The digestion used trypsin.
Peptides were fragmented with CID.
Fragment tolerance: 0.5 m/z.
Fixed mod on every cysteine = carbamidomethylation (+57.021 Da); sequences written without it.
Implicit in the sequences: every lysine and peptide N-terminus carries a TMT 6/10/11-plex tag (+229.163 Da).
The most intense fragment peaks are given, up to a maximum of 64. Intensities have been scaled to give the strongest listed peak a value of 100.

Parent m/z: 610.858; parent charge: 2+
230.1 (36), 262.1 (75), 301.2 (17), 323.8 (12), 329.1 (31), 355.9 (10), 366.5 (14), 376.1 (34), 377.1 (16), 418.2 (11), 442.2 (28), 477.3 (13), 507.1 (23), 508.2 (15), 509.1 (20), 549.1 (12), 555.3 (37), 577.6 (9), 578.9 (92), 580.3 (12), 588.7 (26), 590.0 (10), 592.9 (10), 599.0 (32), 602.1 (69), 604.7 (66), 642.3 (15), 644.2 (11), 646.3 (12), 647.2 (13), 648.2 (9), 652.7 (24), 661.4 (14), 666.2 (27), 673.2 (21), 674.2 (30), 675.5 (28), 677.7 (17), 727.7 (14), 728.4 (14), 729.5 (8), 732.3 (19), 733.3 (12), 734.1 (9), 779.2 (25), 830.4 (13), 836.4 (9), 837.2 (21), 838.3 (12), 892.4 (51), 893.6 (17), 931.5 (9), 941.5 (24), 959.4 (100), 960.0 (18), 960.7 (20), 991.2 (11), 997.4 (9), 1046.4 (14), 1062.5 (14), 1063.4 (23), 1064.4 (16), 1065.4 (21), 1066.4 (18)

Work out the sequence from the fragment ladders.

Neutral mass 1219.701 Da (precursor m/z 610.858, 2+).

The y ladder begins at 19.018 (water plus a proton) and is read from the C-terminus:
y2 262.1: +243.1 = maybe D + Q, or E + N, or G + W, or R + S; order not shown
y ion 666.2: +404.1 = unidentified residues
y ion 779.2: +113.0 = L/I
y ion 892.4: +113.2 = L/I
Last y ion to whole peptide (MH+): 328.3 = V with the terminal +229.16

We read the b series from the N-terminus, starting from a proton (1.007):
b1 329.1: +328.1 = V with the terminal +229.16
b2 442.2: +113.1 = L/I
b3 555.3: +113.1 = L/I
b4 642.3: +87.0 = S
b6 830.4: +188.1 = maybe G + M, or S + T; order not shown
b7 959.4: +129.0 = E
b8 1046.4: +87.0 = S
From the last b ion to the whole peptide (MH+, less water): 156.3 = R

These steps get as far as VLLS[188.1 Da]ESR, leaving the gaps open. Mass does not tell L from I, so L stands for either.

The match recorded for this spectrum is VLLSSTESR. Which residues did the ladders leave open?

Gap 188.1 -> ST (188.080)
The peptide's calculated mass is 1219.698 Da.

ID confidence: firm
Interpreted peaks:
* 262.1 = y2
* 301.2 = a1
* 329.1 = b1
* 442.2 = b2
* 555.3 = b3
* 602.1 = precursor-H2O²⁺
* 642.3 = b4
* 666.2 = y6
* 779.2 = y7
* 830.4 = b6
* 892.4 = y8
* 893.6 = y8 13C
* 931.5 = a7
* 941.5 = b7-H2O
* 959.4 = b7
* 1046.4 = b8